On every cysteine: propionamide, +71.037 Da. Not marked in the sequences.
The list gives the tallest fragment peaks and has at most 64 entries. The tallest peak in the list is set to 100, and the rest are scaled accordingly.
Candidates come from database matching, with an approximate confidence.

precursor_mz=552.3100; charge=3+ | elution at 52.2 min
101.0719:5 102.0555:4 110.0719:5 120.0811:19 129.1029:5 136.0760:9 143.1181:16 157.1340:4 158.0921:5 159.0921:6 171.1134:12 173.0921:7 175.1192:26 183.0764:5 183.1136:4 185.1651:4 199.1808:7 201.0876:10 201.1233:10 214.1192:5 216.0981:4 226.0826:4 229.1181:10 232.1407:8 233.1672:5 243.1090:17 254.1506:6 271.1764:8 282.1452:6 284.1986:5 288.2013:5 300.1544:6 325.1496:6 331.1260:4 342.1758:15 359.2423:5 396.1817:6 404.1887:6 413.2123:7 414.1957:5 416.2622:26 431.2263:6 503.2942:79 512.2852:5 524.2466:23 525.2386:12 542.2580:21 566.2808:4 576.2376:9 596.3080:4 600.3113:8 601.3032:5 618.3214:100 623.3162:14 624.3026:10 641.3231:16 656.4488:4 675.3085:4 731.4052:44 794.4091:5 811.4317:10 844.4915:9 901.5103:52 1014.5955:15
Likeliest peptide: EAVNQVIGLLDSGALR [99%]
Mods: none
Formula: C71H123N21O24
Error: +1.9 ppm
Backbone bonds with an ion: 14 of 15
Measured neutral mass: 1653.908 Da
Assignments:
101.0719 5 imm. Q
102.0555 4 a1
110.0719 5 none
120.0811 19 none
129.1029 5 none
136.0760 9 none
143.1181 16 internal AV-CO
157.1340 4 none
158.0921 5 y1-NH3
159.0921 6 none
171.1134 12 internal AV
173.0921 7 a2
175.1192 26 y1
183.0764 5 b2-H2O
183.1136 4 none
185.1651 4 none
199.1808 7 none
201.0876 10 b2
201.1233 10 internal LD-CO
214.1192 5 internal VN
216.0981 4 internal SGA
226.0826 4 none
229.1181 10 internal LD
232.1407 8 none
233.1672 5 none
243.1090 17 internal NQ
254.1506 6 none
271.1764 8 y2-NH3
282.1452 6 b3-H2O
284.1986 5 internal IGL
288.2013 5 y2
300.1544 6 b3
325.1496 6 none
331.1260 4 internal DSGA
342.1758 15 internal VNQ
359.2423 5 y3
396.1817 6 none
404.1887 6 none
413.2123 7 internal AVNQ
414.1957 5 b4
416.2622 26 y4
431.2263 6 none
503.2942 79 y5
512.2852 5 none
524.2466 23 b5-H2O
525.2386 12 none
542.2580 21 b5
566.2808 4 none
576.2376 9 none
596.3080 4 none
600.3113 8 y6-H2O
601.3032 5 none
618.3214 100 y6
623.3162 14 b6-H2O
624.3026 10 b6-NH3
641.3231 16 b6
656.4488 4 none
675.3085 4 none
731.4052 44 y7
794.4091 5 b8-NH3
811.4317 10 b8
844.4915 9 y8
901.5103 52 y9
1014.5955 15 y10

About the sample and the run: Cleaved with trypsin. Data were collected on Q Exactive.